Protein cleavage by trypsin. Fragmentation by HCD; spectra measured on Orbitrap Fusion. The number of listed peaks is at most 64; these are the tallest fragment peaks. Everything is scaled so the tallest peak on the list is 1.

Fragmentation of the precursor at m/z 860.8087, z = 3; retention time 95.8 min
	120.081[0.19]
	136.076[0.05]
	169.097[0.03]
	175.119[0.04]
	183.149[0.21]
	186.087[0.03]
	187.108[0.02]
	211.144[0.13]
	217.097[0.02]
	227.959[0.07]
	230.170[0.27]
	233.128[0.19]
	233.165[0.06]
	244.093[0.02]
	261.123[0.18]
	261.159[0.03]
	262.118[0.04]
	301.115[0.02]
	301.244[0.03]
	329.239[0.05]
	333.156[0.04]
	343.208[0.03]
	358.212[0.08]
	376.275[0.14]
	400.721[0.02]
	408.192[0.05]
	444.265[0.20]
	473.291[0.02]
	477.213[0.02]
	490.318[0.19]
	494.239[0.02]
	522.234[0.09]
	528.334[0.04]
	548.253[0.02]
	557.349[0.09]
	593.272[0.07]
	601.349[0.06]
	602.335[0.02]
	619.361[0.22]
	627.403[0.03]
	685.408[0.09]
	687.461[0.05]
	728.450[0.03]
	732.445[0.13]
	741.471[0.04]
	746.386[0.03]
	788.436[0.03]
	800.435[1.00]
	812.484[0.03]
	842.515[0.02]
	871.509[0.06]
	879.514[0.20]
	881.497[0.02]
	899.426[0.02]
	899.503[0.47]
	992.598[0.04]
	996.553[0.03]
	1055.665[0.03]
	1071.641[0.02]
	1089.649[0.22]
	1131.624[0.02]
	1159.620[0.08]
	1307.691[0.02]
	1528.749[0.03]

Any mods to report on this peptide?
Yes; a TMT 6/10/11-plex tag on the N-terminus and a TMT 6/10/11-plex tag on K18.

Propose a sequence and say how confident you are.
(+229.16)-VDIQDVPYFNAPIFLENK(+229.16), 0.99

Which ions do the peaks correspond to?
120.081 imm(F) | 136.076 imm(Y) | 169.097 int AP | 183.149 int PI-28 | 186.087 int NA | 211.144 int PI | 230.170 tag ion | 233.128 int PY-28 | 233.165 int IF-28 | 244.093 int QD | 261.123 int PY | 261.159 int IF | 262.118 int FN | 301.244 a(1) | 329.239 b(1) | 333.156 int FNA | 358.212 y(4)-17(2+) | 376.275 y(1) | 408.192 int PYF | 444.265 b(2) | 473.291 y(2)-17 | 490.318 y(2) | 522.234 int PYFN | 557.349 b(3) | 593.272 int PYFNA | 601.349 y(3)-18 | 602.335 y(3)-17 | 619.361 y(3) | 685.408 b(4) | 732.445 y(4) | 800.435 b(5) | 871.509 a(6) | 879.514 y(5) | 881.497 b(6)-18 | 899.503 b(6) | 992.598 y(6) | 996.553 b(7) | 1071.641 y(7)-18 | 1089.649 y(7) | 1131.624 a(8) | 1159.620 b(8)

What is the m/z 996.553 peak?
The signal at m/z 996.553 corresponds to b(7), namely the first 7 residues (VDIQDVP), charge 1+.